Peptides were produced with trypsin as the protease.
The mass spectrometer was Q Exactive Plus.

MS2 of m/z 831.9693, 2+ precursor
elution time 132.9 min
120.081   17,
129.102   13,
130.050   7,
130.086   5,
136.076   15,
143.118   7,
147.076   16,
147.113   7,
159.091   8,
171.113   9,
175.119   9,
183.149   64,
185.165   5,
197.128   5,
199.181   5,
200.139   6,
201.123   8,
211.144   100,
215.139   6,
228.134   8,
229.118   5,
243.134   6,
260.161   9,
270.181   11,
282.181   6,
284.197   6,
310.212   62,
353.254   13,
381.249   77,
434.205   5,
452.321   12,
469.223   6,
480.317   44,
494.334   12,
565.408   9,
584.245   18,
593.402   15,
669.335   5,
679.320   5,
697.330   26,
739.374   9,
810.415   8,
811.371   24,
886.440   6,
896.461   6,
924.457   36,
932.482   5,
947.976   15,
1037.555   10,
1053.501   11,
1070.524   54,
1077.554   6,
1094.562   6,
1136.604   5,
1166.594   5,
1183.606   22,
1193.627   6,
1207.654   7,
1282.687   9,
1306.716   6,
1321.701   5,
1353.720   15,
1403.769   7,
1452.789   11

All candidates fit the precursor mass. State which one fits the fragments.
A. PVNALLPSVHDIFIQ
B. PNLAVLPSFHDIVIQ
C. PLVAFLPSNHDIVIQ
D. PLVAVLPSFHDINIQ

Candidate D.

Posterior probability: 90%
Peak labels:
120.081: Imm-F
130.050: y1-NH3
143.118: int VA-CO
147.076: y1
171.113: int VA
183.149: a2
200.139: int IN-CO
201.123: int DI-CO
211.144: b2
228.134: int IN
229.118: int DI
243.134: y2-NH3
260.161: y2
270.181: int VAV
284.197: int LVA
310.212: b3
353.254: a4
381.249: b4
452.321: a5
469.223: int PSFH
480.317: b5
565.408: a6
584.245: int PSFHD
593.402: b6
697.330: int PSFHDI
739.374: y6
886.440: y7
1053.501: y9-NH3
1070.524: y9
1166.594: y10-NH3
1183.606: y10
1282.687: y11
1353.720: y12
1403.769: b13
1452.789: y13